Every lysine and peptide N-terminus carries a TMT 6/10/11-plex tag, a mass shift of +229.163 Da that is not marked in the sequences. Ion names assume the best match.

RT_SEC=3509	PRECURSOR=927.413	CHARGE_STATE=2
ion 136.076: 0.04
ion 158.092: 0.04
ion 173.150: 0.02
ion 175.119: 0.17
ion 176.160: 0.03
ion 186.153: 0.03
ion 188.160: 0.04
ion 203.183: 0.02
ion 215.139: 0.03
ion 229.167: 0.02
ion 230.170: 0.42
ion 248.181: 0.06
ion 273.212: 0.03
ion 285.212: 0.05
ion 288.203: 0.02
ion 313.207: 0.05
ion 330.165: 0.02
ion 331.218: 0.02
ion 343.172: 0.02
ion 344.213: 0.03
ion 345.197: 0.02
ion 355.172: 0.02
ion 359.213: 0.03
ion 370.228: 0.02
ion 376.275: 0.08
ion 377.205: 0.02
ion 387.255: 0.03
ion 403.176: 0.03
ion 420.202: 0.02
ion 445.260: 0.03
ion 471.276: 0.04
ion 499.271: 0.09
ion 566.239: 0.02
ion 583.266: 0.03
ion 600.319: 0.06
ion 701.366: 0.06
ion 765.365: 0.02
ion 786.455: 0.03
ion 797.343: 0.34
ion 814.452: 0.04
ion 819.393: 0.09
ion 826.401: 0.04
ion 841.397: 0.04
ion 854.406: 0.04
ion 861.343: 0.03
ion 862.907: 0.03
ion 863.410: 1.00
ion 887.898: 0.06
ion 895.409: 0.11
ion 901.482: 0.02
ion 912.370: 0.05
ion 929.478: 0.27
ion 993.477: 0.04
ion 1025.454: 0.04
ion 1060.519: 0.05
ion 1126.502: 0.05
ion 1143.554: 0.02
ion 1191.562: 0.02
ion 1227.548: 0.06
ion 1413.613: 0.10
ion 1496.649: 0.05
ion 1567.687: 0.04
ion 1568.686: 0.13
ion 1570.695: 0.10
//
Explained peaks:
| m/z | ion |
|---|---|
| 230.170 | tag ion |
| 797.343 | y7-CH4SO |
| 929.478 | b7-CH4SO |
| 175.119 | y1 |
| 895.409 | precursor-CH4SO^2 |
| 1413.613 | y13-CH4SO |
| 499.271 | b3-CH4SO |
| 1227.548 | y11-CH4SO |
| 701.366 | b5-CH4SO |
| 600.319 | b4-CH4SO |
| 1126.502 | y10-CH4SO |
| 912.370 | y8-CH4SO |
| 136.076 | Y immonium |
| 1025.454 | y9-CH4SO |
| 993.477 | b7 |
| 814.452 | b6-CH4SO |
| 158.092 | y1-NH3 |
| 403.176 | y4-NH3 |
| 861.343 | y7 |
| 583.266 | y5 |
| 377.205 | b1 |
| 566.239 | y5-NH3 |
| 370.228 | b2-CH4SO |
| 420.202 | y4 |
| 765.365 | b5 |
Proposed sequence: M[+15.9949]GETTIDM[+15.9949]MYGGMR
Confidence in the match: 0.55
Competing matches: M[+15.9949]GETTIDMM[+15.9949]YGGMR (confidence 0.35)
Positional isomers that this scan does not fully resolve.

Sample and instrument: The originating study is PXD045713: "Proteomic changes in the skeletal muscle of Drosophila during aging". The sample is from Drosophila melanogaster. Recorded for this sample: run type: fraction series; strain: w1118; material: thorax (skeletal muscle), male; mixed conditions: age 1 week and 8 weeks; fraction: 14. Digestion enzyme: trypsin. The instrument in this experiment was Orbitrap Fusion; ions were fragmented by HCD.